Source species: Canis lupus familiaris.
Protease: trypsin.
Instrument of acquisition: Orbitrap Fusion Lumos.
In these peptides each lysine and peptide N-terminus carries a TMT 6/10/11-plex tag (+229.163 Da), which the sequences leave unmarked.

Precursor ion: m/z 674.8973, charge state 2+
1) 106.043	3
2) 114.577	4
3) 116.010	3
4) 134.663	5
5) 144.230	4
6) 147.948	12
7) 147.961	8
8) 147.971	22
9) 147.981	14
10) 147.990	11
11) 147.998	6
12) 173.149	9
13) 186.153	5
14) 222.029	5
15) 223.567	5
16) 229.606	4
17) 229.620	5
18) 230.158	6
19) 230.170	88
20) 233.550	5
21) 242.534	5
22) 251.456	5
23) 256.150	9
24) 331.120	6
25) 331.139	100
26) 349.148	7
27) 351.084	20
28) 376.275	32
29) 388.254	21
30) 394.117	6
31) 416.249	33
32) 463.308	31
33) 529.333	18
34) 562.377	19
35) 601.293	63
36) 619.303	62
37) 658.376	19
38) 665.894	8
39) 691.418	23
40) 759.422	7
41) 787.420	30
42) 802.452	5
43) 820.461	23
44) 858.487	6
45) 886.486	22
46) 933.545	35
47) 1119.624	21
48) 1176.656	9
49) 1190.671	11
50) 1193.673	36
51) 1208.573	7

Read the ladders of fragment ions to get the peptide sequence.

The precursor at m/z 674.8973 with charge 2+ has a neutral mass of 1347.780 Da.

In the y series, reading runs from the C-terminus and begins at water plus a proton (19.018):
y1 376.275: +357.257 = K(+229.16)
y2 463.308: +87.033 = S
y3 562.377: +99.069 = V
y4 691.418: +129.041 = E
y5 820.461: +129.043 = E
y6 933.545: +113.084 = L/I
From: last y ion; to: whole peptide (MH+); difference: 415.24 = W with the terminal +229.16

b series, reading in from the N-terminus, initial value a proton (1.007):
b1 416.249: +415.242 = W with the terminal +229.16
b2 529.333: +113.084 = L/I
b3 658.376: +129.043 = E
b4 787.420: +129.044 = E
b5 886.486: +99.066 = V
The last b ion falls 444.29 short of MH+ minus water, which corresponds to a gap that fits K(+229.16) + S (order open)

The assignment is WLEEVSK, and calculation gives its mass as 1347.780 Da. The steps do not tell L from I, so the letters chosen there are not shown by the ladders.

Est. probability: 99%
Peak annotations: 230.170 tag ion, 376.275 y1, 388.254 a1, 416.249 b1, 463.308 y2, 529.333 b2, 562.377 y3, 658.376 b3, 665.894 precursor-H2O++, 691.418 y4, 759.422 a4, 787.420 b4, 802.452 y5-H2O, 820.461 y5, 858.487 a5, 886.486 b5, 933.545 y6